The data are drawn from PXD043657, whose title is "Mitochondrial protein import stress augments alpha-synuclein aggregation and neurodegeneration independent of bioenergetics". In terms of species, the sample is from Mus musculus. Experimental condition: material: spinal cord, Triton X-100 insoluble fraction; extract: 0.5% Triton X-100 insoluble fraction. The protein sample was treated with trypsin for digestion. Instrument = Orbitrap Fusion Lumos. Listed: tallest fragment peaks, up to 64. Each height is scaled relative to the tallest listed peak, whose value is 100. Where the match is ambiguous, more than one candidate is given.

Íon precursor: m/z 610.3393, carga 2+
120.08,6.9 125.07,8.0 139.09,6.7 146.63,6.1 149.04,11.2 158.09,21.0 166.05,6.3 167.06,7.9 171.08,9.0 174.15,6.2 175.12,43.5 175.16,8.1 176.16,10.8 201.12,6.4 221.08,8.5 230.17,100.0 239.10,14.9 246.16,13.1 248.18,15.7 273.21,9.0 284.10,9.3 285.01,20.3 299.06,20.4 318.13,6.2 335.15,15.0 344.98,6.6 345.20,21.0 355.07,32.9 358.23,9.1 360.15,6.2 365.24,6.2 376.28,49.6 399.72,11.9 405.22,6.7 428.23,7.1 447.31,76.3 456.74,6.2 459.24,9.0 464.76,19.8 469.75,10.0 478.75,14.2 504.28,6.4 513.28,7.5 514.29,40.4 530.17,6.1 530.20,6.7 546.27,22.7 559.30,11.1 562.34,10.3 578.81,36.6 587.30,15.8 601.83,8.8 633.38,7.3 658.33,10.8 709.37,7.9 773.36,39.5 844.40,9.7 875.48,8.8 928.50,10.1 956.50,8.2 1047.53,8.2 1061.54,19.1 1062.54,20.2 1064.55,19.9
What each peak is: [(376.28, "y1 +K(+229.16)"), (447.31, "y2 +A"), (562.34, "y3 +D"), (633.38, "y4 +A"), (875.48, "y6 +NQ"), (345.20, "b1 +(+229.16)-D"), (459.24, "b2 +N"), (587.30, "b3 +Q"), (658.33, "b4 +A"), (773.36, "b5 +D"), (844.40, "b6 +A"), (559.30, "a3"), (601.83, "precursor-NH3 2+"), (230.17, "tag ion")]
Peptide matches: {"(+229.16)-DNQADAK(+229.16)": "99%"}
Modified residues: a TMT 6/10/11-plex tag on the N-terminus and a TMT 6/10/11-plex tag on K7
Chemical formula: C45[13C]8H88N12[15N]2O18
Calculated mass: 1218.6610 Da
Precursor mass error: +2.5 ppm
Bond coverage: 6 of 6
Taxon: Mus musculus
Measured neutral mass: 1218.664 Da
Residues whose order the peaks leave open: none